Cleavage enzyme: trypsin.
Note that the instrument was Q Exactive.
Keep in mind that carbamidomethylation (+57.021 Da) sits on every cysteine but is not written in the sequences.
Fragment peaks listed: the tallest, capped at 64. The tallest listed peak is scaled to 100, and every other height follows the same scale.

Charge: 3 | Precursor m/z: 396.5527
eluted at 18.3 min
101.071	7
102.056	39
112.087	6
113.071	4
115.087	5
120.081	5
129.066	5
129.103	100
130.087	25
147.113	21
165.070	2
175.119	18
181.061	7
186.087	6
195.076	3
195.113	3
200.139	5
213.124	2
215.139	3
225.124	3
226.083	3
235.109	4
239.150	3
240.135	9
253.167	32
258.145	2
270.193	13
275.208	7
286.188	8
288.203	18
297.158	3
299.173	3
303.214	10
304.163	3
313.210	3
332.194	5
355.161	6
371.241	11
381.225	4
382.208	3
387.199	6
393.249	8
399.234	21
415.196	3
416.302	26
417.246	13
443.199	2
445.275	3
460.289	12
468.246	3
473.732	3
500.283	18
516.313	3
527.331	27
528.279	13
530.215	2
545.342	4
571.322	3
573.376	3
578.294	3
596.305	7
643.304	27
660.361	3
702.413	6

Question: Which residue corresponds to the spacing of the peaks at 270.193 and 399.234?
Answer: The distance between the peaks is 129.041, which fits the residue mass of glutamate (E), 129.043.

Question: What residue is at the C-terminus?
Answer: Lysine [K].

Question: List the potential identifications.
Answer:
1. LREEDELRK	almost certain, 99%

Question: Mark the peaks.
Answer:
129.103,y1-H2O
102.056,immonium E
253.167,b2-NH3
527.331,y4-H2O
643.304,b5
416.302,y3
130.087,y1-NH3
399.234,b3
147.113,y1
500.283,a4
270.193,b2
528.279,b4
371.241,a3
303.214,y2
286.188,y2-NH3
112.087,immonium R-NH3
200.139,y3-NH3^2+
545.342,y4
381.225,b3-H2O
660.361,y5
382.208,b3-NH3
415.196,int(REE)

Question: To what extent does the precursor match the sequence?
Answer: The calculated m/z comes out at 396.5508, for an error of +4.8 ppm.

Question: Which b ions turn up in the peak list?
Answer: b2, b3, b4 and b5.

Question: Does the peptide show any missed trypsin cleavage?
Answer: 2, on the C-terminal side of R2 and R8.

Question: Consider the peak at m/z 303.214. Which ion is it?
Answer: Peak m/z 303.214 -> y2: the last 2 residues (RK), charge 1+.